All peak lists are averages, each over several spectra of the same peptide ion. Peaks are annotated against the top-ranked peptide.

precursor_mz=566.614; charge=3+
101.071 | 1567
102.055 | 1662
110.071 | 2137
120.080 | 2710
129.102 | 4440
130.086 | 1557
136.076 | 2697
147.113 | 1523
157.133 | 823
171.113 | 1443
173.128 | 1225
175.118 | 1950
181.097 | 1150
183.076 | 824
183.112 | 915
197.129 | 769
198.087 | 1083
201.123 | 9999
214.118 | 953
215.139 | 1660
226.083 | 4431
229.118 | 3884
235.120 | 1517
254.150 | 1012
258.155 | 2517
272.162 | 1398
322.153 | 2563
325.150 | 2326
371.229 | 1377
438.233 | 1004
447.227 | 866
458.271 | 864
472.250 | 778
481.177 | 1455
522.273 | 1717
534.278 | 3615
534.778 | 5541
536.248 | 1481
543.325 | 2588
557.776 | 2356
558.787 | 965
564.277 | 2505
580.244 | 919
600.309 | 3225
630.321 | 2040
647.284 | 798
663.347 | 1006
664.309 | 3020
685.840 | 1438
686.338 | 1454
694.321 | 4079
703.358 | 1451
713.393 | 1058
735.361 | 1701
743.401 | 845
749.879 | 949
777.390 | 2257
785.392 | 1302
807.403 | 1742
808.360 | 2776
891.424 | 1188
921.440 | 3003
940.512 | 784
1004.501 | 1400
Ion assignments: imm Q (101.071); imm H (110.071); y1 (175.118); a2 (201.123); b2 (229.118); y2-CH4SO (258.155); y2 (322.153); y4-CH4SO (472.250); int NDHN (481.177); y4 (536.248); y5-CH4SO (600.309); y5-NH3 (647.284); y5 (664.309); b6 (694.321); y12-CH4SO(2+) (703.358); y6-CH4SO (713.393); y12(2+) (735.361); y6 (777.390); b7 (808.360); b8 (921.440); y8-CH4SO (940.512)
Top hit: DLVNDHNIIQVDM[+15.9949]R - 99%
Calculated monoisotopic mass: 1696.8203 Da; Backbone bonds with an ion: 8 of 13; Protein: Esterase YbfF (ybfF, P75736); Taxon: Escherichia coli; Residues whose order the peaks leave open: D1-L2, V3-H6, V11-D12

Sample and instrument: This one is from Escherichia coli. The method of fragmentation was HCD.